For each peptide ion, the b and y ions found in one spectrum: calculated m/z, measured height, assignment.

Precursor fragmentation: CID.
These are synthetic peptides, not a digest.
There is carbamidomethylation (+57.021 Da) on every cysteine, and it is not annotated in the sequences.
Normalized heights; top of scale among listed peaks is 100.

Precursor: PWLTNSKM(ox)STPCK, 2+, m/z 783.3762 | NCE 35
  284.139 50 b2
  307.143 12 y2
  397.223 25 b3
  404.196 100 y3
  498.271 12 b4
  505.244 12 y4
  592.276 19 y5
  612.314 12 b5
  641.810 44 y11++
  699.346 6 b6
  710.323 6 b12++
  734.850 50 y12++
  739.311 31 y6
  827.441 19 b7
  867.406 12 y7
  954.438 25 y8
  1061.508 12 b9
  1068.481 38 y9
  1162.556 81 b10
  1169.529 69 y10
  1282.613 44 y11

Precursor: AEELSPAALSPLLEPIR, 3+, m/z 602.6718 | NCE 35
  201.087 24 b2
  288.203 1 y2
  314.195 2 y5++
  330.130 16 b3
  385.256 16 y3
  419.263 65 y7++
  443.214 14 b4
  462.779 18 y8++
  514.298 26 y4
  519.321 4 y9++
  530.246 25 b5
  554.840 4 y10++
  590.358 4 y11++
  627.298 25 b6
  638.885 24 y12++
  682.401 39 y13++
  698.336 2 b7
  738.943 34 y14++
  740.466 16 y6
  769.373 4 b8
  803.464 100 y15++
  837.519 14 y7
  882.457 5 b9
  924.551 2 y8
  969.489 14 b10
  1179.626 1 b12

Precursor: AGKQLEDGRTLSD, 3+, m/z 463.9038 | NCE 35
  134.045 3 y1
  221.077 16 y2
  257.161 1 b3
  314.177 20 b6++
  334.161 2 y3
  371.690 17 b7++
  382.183 12 y7++
  385.219 3 b4
  400.201 5 b8++
  435.209 5 y4
  446.704 7 y8++
  478.251 7 b9++
  498.303 6 b5
  528.775 6 b10++
  567.275 2 y10++
  585.317 82 b11++
  591.310 3 y5
  627.346 8 b6
  628.833 100 b12++
  631.323 14 y11++
  648.331 7 y6
  659.833 11 y12++
  742.373 2 b7
  763.358 27 y7

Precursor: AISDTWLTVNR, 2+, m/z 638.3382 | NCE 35
  185.128 3 b2
  272.160 8 b3
  289.162 24 y2
  387.187 6 b4
  388.230 33 y3
  445.248 2 y7++
  488.235 24 b5
  489.278 100 y4
  546.278 21 y9++
  602.362 74 y5
  674.314 35 b6
  787.398 45 b7
  788.441 65 y6
  888.446 17 b8
  889.489 25 y7
  987.515 10 b9
  1004.516 11 y8
  1091.548 63 y9
  1101.557 4 b10